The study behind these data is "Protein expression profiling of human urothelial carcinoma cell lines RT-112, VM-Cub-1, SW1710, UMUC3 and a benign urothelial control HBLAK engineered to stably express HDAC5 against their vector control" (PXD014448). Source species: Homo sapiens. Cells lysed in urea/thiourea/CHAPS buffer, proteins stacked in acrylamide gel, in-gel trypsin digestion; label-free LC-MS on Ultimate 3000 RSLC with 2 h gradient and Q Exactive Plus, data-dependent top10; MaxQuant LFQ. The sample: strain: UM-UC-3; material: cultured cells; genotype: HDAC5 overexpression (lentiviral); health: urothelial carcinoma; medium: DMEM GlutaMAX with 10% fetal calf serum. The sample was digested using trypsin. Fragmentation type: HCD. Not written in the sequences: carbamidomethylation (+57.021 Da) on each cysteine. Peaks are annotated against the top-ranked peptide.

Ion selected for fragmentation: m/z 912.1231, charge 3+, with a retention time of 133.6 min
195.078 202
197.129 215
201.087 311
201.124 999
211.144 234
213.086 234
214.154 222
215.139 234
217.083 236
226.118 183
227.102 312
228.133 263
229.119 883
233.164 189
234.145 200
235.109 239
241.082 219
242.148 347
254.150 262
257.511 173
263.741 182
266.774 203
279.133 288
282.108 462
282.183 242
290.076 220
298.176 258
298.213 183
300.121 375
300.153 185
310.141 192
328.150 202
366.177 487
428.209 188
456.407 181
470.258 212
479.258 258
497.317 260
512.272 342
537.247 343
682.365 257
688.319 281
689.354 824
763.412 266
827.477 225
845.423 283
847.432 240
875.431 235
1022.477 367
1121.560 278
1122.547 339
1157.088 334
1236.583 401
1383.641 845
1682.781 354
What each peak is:
195.078 → b2-H2O
213.086 → b2
228.133 → internal-VAG
282.108 → b3-H2O
298.176 → internal-PSL
300.121 → b3
300.153 → internal-ALD
512.272 → b5
682.365 → b7
689.354 → y6
875.431 → y8
1022.477 → y9
1121.560 → y10
1236.583 → y11
1383.641 → y12
1682.781 → y15
Rank 1: DPSLVVAGEALDALFDVFADGKEAER (0.90)
Theoretical neutral mass: 2733.3497 Da; Precursor mass error: -0.8 ppm; Protein: HEAT repeat-containing protein 3 (HEATR3, Q7Z4Q2); Residues: 594-619; Organism: Homo sapiens; Precursor neutral mass: 2733.347 Da